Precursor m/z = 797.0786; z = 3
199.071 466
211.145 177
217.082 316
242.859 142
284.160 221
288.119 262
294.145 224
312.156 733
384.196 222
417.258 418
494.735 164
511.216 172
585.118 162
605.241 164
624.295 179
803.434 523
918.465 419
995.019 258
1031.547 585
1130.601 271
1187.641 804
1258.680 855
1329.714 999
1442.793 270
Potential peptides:
1. ESIASTASEALAAGVIDTVADNRK, probability 90%
Formula: C99H169N29O39
Monoisotopic mass: 2388.2132 Da
Precursor mass error: +0.3 ppm
Backbone bonds with an ion: 10 of 23
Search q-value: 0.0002
Protein's organism: Chlorobaculum tepidum
Observed mass: 2388.214 Da
Stretches of unproven order: E1-S2, I3-A4, S5-A10, G14-V15, T18-D21, N22-K24
Interpreted peaks:
* 417.258 = y3+
* 803.434 = y7+
* 918.465 = y8+
* 1031.547 = y9+
* 1187.641 = y11+
* 1258.680 = y12+
* 1329.714 = y13+
* 1442.793 = y14+
* 995.019 = y20++
* 217.082 = b2+
* 199.071 = b2-H2O+
* 312.156 = b3-H2O+
* 288.119 = ASE internal

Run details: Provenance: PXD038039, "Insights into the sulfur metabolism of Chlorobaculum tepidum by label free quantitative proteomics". This sample is of Chlorobaculum tepidum TLS origin. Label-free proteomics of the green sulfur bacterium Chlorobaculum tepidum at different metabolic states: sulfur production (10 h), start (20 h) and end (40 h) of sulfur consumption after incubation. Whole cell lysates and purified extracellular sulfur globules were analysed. Sample conditions: material: extracellular sulfur globules; time: 40 hours post incubation. Digestion of the proteins employed trypsin. The experiment used HCD for fragmentation.